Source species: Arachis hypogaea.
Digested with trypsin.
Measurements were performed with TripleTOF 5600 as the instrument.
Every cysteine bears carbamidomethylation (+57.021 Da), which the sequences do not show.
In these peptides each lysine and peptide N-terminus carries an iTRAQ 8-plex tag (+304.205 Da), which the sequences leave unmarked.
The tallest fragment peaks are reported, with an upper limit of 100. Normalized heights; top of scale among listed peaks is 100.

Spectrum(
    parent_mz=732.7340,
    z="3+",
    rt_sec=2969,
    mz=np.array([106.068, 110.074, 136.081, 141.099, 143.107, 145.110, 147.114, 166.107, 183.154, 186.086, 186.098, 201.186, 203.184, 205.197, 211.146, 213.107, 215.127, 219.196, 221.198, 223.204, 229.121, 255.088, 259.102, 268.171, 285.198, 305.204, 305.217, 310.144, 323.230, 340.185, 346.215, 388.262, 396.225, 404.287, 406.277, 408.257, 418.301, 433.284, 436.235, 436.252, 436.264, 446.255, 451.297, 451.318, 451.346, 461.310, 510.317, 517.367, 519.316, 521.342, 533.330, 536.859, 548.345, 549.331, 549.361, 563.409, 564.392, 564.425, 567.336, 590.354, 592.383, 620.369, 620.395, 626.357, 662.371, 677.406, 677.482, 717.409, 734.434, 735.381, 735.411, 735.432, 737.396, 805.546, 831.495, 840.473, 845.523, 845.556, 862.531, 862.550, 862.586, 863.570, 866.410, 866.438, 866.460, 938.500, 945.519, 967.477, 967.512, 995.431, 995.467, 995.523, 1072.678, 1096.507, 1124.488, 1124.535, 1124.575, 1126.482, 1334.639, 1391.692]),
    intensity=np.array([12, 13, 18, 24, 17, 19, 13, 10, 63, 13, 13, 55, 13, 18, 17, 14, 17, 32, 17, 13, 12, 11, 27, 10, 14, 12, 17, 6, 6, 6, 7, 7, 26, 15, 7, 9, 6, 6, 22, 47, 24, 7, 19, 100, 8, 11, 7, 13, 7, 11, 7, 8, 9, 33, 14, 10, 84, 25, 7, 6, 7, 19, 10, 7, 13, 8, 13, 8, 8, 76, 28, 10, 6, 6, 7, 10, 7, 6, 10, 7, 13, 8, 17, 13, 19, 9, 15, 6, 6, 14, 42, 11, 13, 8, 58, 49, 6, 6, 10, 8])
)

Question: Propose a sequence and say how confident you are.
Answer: MLADMEEPIGQILK
Estimated confidence: almost certain, 99%

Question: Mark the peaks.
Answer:
340.185: internal-EPI
396.225: internal-PIGQ
408.257: a1
436.252: b1
451.318: y1
521.342: a2
536.859: y7(2+)
549.331: b2
564.392: y2
592.383: a3
620.369: b3
677.482: y3
735.411: b4
805.546: y4
845.556: y5-17
862.550: y5
866.438: b5
995.467: b6
1124.535: b7
1334.639: b9
1391.692: b10

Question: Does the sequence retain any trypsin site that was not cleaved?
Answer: No site was missed.

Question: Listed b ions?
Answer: b1, b2, b3, b4, b5, b6, b7, b9 and b10.

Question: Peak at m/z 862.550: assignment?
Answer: You are looking at y5 at m/z 862.550, which corresponds to the last 5 residues (GQILK), charge 1+.